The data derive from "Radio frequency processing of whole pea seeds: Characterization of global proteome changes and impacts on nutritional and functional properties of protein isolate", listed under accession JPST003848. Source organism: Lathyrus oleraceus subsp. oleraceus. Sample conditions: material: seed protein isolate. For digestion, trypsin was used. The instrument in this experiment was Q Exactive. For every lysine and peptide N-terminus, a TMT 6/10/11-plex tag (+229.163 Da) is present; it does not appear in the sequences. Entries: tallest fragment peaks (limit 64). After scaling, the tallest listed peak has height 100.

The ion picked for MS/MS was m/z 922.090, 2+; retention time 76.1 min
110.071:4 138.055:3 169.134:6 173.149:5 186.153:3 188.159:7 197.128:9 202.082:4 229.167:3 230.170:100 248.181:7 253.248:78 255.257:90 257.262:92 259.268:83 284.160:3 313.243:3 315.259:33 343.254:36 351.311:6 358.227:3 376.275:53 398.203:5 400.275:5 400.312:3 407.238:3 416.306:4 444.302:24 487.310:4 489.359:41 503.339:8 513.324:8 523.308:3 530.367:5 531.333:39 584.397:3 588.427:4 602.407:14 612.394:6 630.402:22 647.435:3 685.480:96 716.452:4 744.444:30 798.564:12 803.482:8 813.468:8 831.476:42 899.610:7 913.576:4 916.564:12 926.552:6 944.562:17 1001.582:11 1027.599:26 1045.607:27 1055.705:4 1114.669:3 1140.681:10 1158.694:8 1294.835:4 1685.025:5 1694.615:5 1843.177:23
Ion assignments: 376.275 y1, 489.359 y2, 588.427 y3, 685.480 y4, 798.564 y5, 899.610 y6, 343.254 b1, 444.302 b2, 531.333 b3, 630.402 b4, 744.444 b5, 831.476 b6, 944.562 b7, 1045.607 b8, 1158.694 b9, 1294.835 y10-H2O, 513.324 b3-H2O, 612.394 b4-H2O, 813.468 b6-H2O, 926.552 b7-H2O, 1027.599 b8-H2O, 1140.681 b9-H2O, 315.259 a1, 416.306 a2, 503.339 a3, 602.407 a4, 716.452 a5, 803.482 a6, 916.564 a7, 913.576 parent-NH3++, 169.134 int PV-CO, 197.128 int PV, 202.082 int NS, 230.170 intact tag
First choice: ITSVNSLTLPVLK, confident
Modifications: only the fixed ones
Formula: C79[13C]8H153N17[15N]2O23
Intensity explained: 60%
Neutral mass: 1842.165 Da
Residues the ladder does not order: none